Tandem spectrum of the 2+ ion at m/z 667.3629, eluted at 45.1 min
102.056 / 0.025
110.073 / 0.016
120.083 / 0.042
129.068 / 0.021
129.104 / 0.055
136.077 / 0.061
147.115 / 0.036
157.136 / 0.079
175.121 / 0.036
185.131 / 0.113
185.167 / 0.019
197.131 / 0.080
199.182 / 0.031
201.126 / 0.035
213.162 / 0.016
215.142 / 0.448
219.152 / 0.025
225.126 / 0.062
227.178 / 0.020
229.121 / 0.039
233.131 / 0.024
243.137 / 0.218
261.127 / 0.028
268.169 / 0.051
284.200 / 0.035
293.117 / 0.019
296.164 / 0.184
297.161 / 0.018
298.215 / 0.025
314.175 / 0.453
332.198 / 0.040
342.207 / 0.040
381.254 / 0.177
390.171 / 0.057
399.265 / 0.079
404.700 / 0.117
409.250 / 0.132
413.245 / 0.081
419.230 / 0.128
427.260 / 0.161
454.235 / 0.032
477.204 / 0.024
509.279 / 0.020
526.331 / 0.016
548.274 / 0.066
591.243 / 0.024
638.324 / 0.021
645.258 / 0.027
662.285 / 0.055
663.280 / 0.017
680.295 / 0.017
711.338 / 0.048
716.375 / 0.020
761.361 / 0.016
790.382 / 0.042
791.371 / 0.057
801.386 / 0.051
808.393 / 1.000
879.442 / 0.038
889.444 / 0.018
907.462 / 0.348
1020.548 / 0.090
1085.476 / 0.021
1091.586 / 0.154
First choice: EIAIVPYESNAK
Estimated confidence: secure, 99%
Close rivals: none close
Modified residues: none | Elemental formula: C60H96N14O20 | Precursor error: +14.0 ppm | Backbone bonds with an ion: 9 of 11 | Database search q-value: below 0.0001 | Observed mass: 1332.711 Da | Stretches of unproven order: E1-I2, N10-A11
Annotated peaks: [(102.056, "a1"), (129.104, "y1-H2O"), (136.077, "immonium Y"), (147.115, "y1"), (157.136, "int. IA-CO"), (185.131, "int. IA"), (185.167, "int. IV-CO"), (197.131, "int. VP"), (201.126, "y2-NH3"), (213.162, "int. IV"), (215.142, "a2"), (225.126, "b2-H2O"), (233.131, "int. PY-CO"), (243.137, "b2"), (261.127, "int. PY"), (284.200, "int. AIV"), (293.117, "int. YE"), (296.164, "b3-H2O"), (298.215, "int. IAI"), (314.175, "b3"), (332.198, "y3"), (381.254, "int. AIVP"), (390.171, "int. PYE"), (399.265, "a4"), (404.700, "y7++"), (409.250, "b4-H2O"), (419.230, "y4"), (427.260, "b4"), (454.235, "y8++"), (477.204, "int. PYES"), (526.331, "b5"), (548.274, "y5"), (662.285, "int. PYESNA"), (711.338, "y6"), (790.382, "y7-H2O"), (791.371, "y7-NH3"), (808.393, "y7"), (889.444, "y8-H2O"), (907.462, "y8"), (1020.548, "y9"), (1091.586, "y10")]
Probably co-isolated: IDGHFNATNDIYEAYQK/3 at m/z 666.99, with b2 229.121, y4 509.279, y5 638.324, y6 801.386, b10 1085.476

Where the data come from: Enzyme: trypsin. Setup: Q Exactive HF-X, HCD.